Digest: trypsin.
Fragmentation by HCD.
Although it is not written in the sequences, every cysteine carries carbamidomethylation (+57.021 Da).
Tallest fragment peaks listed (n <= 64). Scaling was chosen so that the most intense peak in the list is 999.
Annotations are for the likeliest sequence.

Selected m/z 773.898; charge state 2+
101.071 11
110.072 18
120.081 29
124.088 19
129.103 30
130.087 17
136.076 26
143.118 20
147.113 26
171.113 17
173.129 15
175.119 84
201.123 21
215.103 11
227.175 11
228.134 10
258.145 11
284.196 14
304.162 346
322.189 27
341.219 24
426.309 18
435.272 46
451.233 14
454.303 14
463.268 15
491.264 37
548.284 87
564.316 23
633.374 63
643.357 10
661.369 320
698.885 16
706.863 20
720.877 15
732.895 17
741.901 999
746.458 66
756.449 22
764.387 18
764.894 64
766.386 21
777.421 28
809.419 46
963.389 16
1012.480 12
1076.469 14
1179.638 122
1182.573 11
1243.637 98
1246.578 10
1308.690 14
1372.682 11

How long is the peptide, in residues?
Its length is 13 residues.

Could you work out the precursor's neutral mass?
By the relation M = (m/z − 1.00728) × 2, M is 1545.781 Da.

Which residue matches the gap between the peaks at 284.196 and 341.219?
For a gap of 57.023, the match is glycine (G), with residue mass 57.021.

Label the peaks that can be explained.
175.119 y1+ +R
304.162 y2+ +E
171.113 b2+ +GL
284.196 b3+ +L
341.219 b4+ +G
454.303 b5+ +L
1243.637 b11+
1372.682 b12+ +E
963.389 y7-NH3+
1076.469 y8-NH3+
1246.578 y10-NH3+
1179.638 b11-CH4SO+
1308.690 b12-CH4SO+
143.118 a2+
426.309 a5+
741.901 prec-CH4SO++
764.894 prec-H2O++

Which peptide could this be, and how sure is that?
GLLGLLEEM[Oxidation]RDER 0.99

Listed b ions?
b2, b3, b4, b5, b11 and b12.